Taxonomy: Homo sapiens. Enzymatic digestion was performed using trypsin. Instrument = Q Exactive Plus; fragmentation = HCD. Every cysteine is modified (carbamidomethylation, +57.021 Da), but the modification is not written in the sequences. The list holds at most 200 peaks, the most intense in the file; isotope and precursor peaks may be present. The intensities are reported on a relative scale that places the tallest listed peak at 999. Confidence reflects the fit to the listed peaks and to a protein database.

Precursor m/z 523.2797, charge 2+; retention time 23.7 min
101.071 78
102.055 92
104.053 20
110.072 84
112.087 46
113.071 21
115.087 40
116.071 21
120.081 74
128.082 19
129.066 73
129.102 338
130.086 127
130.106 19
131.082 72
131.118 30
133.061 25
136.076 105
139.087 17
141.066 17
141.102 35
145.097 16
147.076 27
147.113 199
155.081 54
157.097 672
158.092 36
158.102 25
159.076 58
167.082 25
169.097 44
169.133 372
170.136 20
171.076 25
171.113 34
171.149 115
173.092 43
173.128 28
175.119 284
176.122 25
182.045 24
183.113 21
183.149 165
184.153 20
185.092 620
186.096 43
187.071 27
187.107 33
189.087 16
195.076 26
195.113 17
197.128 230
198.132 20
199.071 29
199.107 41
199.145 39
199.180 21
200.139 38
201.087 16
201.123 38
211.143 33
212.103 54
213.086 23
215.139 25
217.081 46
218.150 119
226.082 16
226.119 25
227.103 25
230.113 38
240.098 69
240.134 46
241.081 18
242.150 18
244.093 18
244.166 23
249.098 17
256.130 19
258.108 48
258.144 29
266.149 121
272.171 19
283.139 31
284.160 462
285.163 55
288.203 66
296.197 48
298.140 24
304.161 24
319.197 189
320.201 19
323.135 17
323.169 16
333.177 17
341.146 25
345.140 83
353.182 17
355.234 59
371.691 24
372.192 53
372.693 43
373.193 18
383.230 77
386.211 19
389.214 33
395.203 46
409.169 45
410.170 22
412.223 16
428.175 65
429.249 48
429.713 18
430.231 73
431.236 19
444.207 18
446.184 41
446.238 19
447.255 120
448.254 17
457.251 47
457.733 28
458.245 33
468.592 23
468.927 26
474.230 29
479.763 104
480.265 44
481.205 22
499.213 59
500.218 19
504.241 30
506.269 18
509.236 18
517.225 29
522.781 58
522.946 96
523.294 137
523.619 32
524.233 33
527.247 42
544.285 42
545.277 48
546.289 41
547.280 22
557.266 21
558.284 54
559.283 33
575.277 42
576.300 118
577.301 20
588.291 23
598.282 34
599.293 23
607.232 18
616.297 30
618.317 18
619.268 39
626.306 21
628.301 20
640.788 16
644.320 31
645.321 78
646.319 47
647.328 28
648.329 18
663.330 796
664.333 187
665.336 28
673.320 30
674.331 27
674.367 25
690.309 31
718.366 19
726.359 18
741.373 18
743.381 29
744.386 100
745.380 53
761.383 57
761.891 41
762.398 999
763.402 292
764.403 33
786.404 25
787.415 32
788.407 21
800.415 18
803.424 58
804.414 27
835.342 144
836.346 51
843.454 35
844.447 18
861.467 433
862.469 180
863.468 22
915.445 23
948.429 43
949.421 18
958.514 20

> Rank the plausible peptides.
1) SPVVSEQTAK | 0.99

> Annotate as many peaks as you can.
762.398: y7, 663.330: y6, 157.097: a2, 185.092: b2, 284.160: b3, 861.467: y8, 169.133: internal PV-CO, 129.102: y1-H2O, 763.402: y7 isotope, 197.128: internal PV, 147.113: y1, 319.197: y3, 664.333: y6 isotope, 862.469: y8 isotope, 130.086: y1-NH3, 266.149: b3-H2O, 447.255: y4, 218.150: y2, 576.300: y5, 171.149: internal VV-CO, 479.763: y9^2+, 744.386: y7-H2O, 102.055: immonium E, 345.140: internal SEQ, 645.321: y6-H2O, 101.071: immonium Q, 383.230: b4, 430.231: y4-NH3, 240.098: internal EQ-H2O, 355.234: a4, 285.163: b3 isotope, 558.284: y5-H2O, 212.103: internal QT-H2O, 155.081: internal TA-H2O, 429.249: y4-H2O, 258.108: internal EQ, 296.197: internal PVV, 646.319: y6-H2O isotope, 217.081: internal SE, 480.265: y9^2+ isotope, 169.097: internal VS-H2O, 186.096: b2 isotope, 173.092: internal TA, 199.145: internal VV, 230.113: internal QT, 200.139: y2-H2O, 201.123: y2-NH3, 843.454: y8-H2O, 187.107: internal VS, 764.403: y7 2nd isotope, 559.283: y5-H2O isotope, 199.071: internal SE-H2O, 665.336: y6 2nd isotope, 647.328: y6-H2O 2nd isotope, 167.082: b2-H2O, 158.102: a2 isotope, 863.468: y8 2nd isotope, 577.301: y5 isotope, 170.136: internal PV-CO isotope, 198.132: internal PV isotope, 958.514: y9, 320.201: y3 isotope, 431.236: y4-NH3 isotope, 130.106: y1-H2O isotope, 444.207: internal VSEQ, 648.329: y6-H2O 3rd isotope, 844.447: y8-NH3, 448.254: y4 isotope, 189.087: internal SE-CO, 145.097: internal TA-CO